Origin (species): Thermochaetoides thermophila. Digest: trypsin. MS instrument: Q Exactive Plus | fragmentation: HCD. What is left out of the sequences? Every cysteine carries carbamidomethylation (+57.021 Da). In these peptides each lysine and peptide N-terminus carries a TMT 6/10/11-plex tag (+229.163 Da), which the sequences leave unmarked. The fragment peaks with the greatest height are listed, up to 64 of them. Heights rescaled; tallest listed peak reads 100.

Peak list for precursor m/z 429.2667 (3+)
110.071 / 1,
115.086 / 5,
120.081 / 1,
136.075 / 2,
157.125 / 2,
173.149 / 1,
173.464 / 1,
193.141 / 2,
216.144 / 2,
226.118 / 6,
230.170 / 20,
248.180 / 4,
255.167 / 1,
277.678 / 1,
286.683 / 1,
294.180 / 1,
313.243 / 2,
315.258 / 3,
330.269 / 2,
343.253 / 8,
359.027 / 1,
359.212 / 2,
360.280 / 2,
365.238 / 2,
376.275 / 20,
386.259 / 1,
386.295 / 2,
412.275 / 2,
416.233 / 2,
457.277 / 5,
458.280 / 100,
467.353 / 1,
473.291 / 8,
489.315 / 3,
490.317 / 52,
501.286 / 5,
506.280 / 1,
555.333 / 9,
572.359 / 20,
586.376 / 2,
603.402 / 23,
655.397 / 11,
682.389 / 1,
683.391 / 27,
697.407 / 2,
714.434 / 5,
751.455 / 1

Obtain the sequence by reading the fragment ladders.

Precursor m/z = 429.2667, charge = 3+, neutral mass = 1284.778 Da.

y series from the C-terminal end, starting value H2O + H+ (19.018):
y1 376.275: +357.257 = K(+229.16)
y2 490.317: +114.042 = N
y3 603.402: +113.085 = L/I
From the last y ion to the intact peptide (MH+): 682.38 = residues not identified by this step

b series from the N-terminal end, starting value H+ (1.007):
b1 343.253: +342.246 = L/I with the terminal +229.16
b2 458.280: +115.027 = D
b3 555.333: +97.053 = P
b4 683.391: +128.058 = Q
The last b ion falls 584.38 short of MH+ minus water, which corresponds to residues not identified by this step

We match the spectrum to LDPQLNK, calculated mass 1284.781 Da. Note that the steps do not separate L from I.

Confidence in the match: secure
Annotated peaks:
ion	m/z
internal PQ	226.118
intact tag	230.170
a1	315.258
b1	343.253
y1	376.275
b2	458.280
y2-NH3	473.291
y2	490.317
b3	555.333
y3-NH3	586.376
y3	603.402
a4	655.397
b4	683.391
y4-NH3	714.434